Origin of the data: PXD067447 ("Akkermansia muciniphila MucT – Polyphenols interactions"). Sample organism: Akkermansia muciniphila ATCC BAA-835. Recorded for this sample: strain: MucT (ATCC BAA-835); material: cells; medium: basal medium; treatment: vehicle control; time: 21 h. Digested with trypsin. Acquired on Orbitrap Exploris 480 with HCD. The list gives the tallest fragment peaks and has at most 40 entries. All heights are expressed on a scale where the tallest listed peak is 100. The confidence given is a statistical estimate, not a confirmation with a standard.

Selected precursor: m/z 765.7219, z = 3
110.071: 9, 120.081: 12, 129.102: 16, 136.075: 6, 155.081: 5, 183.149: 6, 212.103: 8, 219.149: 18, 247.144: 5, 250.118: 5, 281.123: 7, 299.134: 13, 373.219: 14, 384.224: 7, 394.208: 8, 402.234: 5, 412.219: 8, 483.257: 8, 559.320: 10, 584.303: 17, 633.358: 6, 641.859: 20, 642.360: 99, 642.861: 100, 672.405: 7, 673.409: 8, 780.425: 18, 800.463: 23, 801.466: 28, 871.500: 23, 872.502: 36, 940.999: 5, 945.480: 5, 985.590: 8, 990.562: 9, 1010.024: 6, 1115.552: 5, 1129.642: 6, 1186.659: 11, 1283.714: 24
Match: NYKEAVEAFKACYTKFPSAK, toss-up
Peak annotations:
120.081 F immonium
129.102 y1-H2O
136.075 Y immonium
250.118 a2
384.224 y4-H2O
402.234 y4
945.480 y17^2
1115.552 y10
Probable co-eluting peptide: FVPGGSIAGAISVPTR/2 at m/z 764.93, with b2 247.144, y3 373.219, y5 559.320, y6 672.405, y8 800.463, y9 871.500